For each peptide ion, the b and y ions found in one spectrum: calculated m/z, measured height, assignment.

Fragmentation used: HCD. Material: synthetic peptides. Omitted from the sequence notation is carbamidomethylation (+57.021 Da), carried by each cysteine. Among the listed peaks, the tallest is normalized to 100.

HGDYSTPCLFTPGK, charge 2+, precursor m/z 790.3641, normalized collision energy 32
```
147.113;10.81 "y1"
195.088;21.19 "b2"
204.134;15.44 "y2"
301.187;100.00 "y3"
310.115;14.69 "b3"
402.235;23.68 "y4"
459.674;2.75 "b8++"
460.239;0.70 "y8++"
473.178;12.50 "b4"
516.216;3.32 "b9++"
560.210;6.58 "b5"
589.750;1.01 "b10++"
640.274;2.11 "b11++"
661.258;22.61 "b6"
662.387;1.72 "y6"
918.341;13.85 "b8"
919.471;17.46 "y8"
1020.518;4.43 "y9"
1031.425;16.53 "b9"
1107.550;6.53 "y10"
1178.494;14.12 "b10"
1270.614;5.01 "y11"
1279.541;17.13 "b11"
1385.641;5.46 "y12"
1442.662;6.21 "y13"
```

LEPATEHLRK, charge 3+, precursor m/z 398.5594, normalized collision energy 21
```
147.113;0.24 "y1"
243.134;15.95 "b2"
277.182;0.33 "y4++"
303.214;0.32 "y2"
341.703;0.09 "y5++"
392.227;1.73 "y6++"
416.298;0.55 "y3"
427.746;2.09 "y7++"
476.272;100.00 "y8++"
540.793;2.48 "y9++"
553.357;1.04 "y4"
682.399;0.44 "y5"
783.447;1.37 "y6"
854.484;0.55 "y7"
```

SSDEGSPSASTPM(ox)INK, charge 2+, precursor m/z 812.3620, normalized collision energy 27
```
147.113;7.19 "y1"
261.156;13.76 "y2"
290.098;11.91 "b3"
419.141;6.53 "b4"
476.162;5.14 "b5"
531.268;19.51 "y10++"
563.194;23.60 "b6"
618.328;41.04 "y5"
719.376;9.33 "y6"
747.279;4.55 "b8"
806.408;20.25 "y7"
877.445;8.89 "y8"
964.477;9.26 "y9"
1006.396;5.18 "b11"
1061.530;100.00 "y10"
1148.562;9.13 "y11"
1205.583;18.76 "y12"
```

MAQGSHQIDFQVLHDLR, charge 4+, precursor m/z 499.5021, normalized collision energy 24
```
175.119;1.68 "y1"
203.085;17.37 "b2"
270.648;4.70 "y4++"
288.203;18.20 "y2"
327.190;6.29 "y5++"
331.143;2.77 "b3"
370.661;1.62 "b7++"
376.724;3.10 "y6++"
403.230;4.10 "y3"
507.604;4.78 "y12+++"
514.288;8.20 "y8++"
536.615;2.42 "y13+++"
540.289;13.50 "y4"
555.622;35.13 "y14+++"
571.801;6.89 "y9++"
598.308;34.35 "y15+++"
621.987;100.00 "y16+++"
628.343;7.58 "y10++"
653.373;10.40 "y5"
692.373;3.94 "y11++"
728.356;4.74 "b13++"
752.441;5.14 "y6"
760.902;2.00 "y12++"
832.929;7.08 "y14++"
```

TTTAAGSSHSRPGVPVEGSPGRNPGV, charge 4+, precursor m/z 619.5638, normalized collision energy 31
```
175.108;22.95 "y2"
203.103;24.99 "b2"
272.160;7.93 "y3"
348.693;100.00 "y7++"
392.209;9.78 "y8++"
469.904;5.71 "b15+++"
599.326;20.95 "y6"
600.315;5.42 "y18+++"
655.826;23.41 "b14++"
696.379;85.74 "y7"
701.023;5.62 "y22+++"
724.702;7.23 "y23+++"
753.887;9.40 "b16++"
758.384;25.73 "y24+++"
783.411;5.91 "y8"
818.408;11.33 "b17++"
840.432;17.20 "y9"
846.919;25.37 "b18++"
890.435;13.84 "b19++"
943.485;5.11 "y19++"
969.475;12.34 "y10"
1051.030;4.40 "y22++"
1310.645;5.19 "b14"
```

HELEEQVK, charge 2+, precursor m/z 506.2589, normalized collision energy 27
```
147.113;70.61 "y1"
246.181;14.06 "y2"
267.109;61.57 "b2"
638.278;15.44 "b5"
745.409;100.00 "y6"
766.337;66.65 "b6"
865.405;41.55 "b7"
874.452;59.38 "y7"
```

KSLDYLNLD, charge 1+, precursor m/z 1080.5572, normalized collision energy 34
```
216.134;11.50 "b2"
329.218;34.08 "b3"
361.172;7.62 "y3"
444.245;93.99 "b4"
607.309;71.92 "b5"
637.319;4.87 "y5"
720.393;100.00 "b6"
834.436;41.43 "b7"
947.520;32.40 "b8"
```

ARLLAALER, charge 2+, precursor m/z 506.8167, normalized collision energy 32
```
175.119;100.00 "y1"
228.146;16.35 "b2"
298.698;1.12 "b6++"
304.162;1.61 "y2"
341.230;2.44 "b3"
393.248;1.11 "y7++"
417.246;4.08 "y3"
419.761;0.80 "b8++"
454.314;4.11 "b4"
471.298;4.12 "y8++"
488.283;15.93 "y4"
525.351;7.65 "b5"
559.320;33.59 "y5"
596.388;23.49 "b6"
672.404;25.54 "y6"
709.472;24.08 "b7"
785.488;38.21 "y7"
838.515;54.79 "b8"
```

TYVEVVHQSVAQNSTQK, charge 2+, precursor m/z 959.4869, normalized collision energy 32
```
147.113;16.37 "y1"
265.118;100.00 "b2"
275.171;13.59 "y2"
364.187;52.15 "b3"
376.219;19.51 "y3"
463.251;25.24 "y4"
493.229;83.20 "b4"
577.294;37.84 "y5"
592.298;43.16 "b5"
614.307;13.10 "y11++"
691.366;13.76 "b6"
776.390;30.13 "y7"
828.425;35.01 "b7"
956.484;17.43 "b8"
962.490;36.11 "y9"
1090.549;21.29 "y10"
1213.621;15.39 "b11"
1227.608;38.50 "y11"
1326.676;23.49 "y12"
```

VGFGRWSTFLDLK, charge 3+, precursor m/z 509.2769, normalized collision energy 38
```
147.113;70.36 "y1"
157.097;17.27 "b2"
260.197;100.00 "y2"
375.224;20.58 "y3"
488.308;9.89 "y4"
576.303;3.12 "b10++"
611.833;9.28 "y10++"
635.376;6.90 "y5"
685.367;9.87 "y11++"
713.878;42.46 "y12++"
823.456;3.53 "y7"
```

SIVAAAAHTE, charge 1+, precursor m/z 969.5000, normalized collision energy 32
```
148.060;1.31 "y1"
201.123;25.46 "b2"
249.108;10.06 "y2"
300.192;33.06 "b3"
371.229;34.08 "b4"
386.167;100.00 "y3"
442.266;33.72 "b5"
457.204;32.37 "y4"
513.303;38.09 "b6"
528.241;21.67 "y5"
584.340;18.60 "b7"
599.278;15.69 "y6"
670.315;15.45 "y7"
721.399;22.73 "b8"
769.384;6.99 "y8"
822.447;18.49 "b9"
```